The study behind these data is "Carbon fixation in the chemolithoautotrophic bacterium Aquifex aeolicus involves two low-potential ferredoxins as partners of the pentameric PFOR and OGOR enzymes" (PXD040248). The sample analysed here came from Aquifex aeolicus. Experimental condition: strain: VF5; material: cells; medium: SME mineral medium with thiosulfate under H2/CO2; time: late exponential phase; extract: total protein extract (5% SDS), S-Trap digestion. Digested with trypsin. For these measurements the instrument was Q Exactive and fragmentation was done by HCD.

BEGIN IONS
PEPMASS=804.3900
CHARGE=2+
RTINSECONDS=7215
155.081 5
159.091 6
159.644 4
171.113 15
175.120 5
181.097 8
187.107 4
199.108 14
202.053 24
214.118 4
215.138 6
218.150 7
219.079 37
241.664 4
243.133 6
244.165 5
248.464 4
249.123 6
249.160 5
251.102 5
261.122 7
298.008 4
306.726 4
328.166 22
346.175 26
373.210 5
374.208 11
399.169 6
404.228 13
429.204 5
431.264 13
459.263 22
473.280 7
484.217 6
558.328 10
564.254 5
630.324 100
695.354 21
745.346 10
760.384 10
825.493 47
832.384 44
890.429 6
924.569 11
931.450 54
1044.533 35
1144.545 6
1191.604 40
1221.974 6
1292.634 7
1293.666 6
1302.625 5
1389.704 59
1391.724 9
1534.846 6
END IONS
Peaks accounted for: y2 (218.15) | y3 (404.23) | y5 (630.32) | y6 (745.35) | y7 (832.38) | y8 (931.45) | y9 (1044.53) | y10 (1191.60) | y12 (1389.70) | y12^2 (695.35) | b2 (219.08) | b2-CH4SO (155.08) | b4-H2O (399.17) | internal-PT-CO (171.11) | internal-PT-H2O (181.10) | internal-VS (187.11) | internal-PT (199.11) | internal-TF (249.12) | internal-PTF-H2O (328.17) | internal-PTF (346.18) | internal-PTFI (459.26) | internal-PEWA (484.22) | internal-PTFIV (558.33) | imm(W) (159.09)
Best candidate: AM[+15.9949]PTFIVSDPEWAK (confidence 99%)
Molecular formula: C74H110N16O22S
Theoretical neutral mass: 1606.7701 Da
Precursor mass error: -2.9 ppm
Explained intensity: 69%
Backbone bonds with an ion: 9 of 13
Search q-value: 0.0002
Measured neutral mass: 1606.765 Da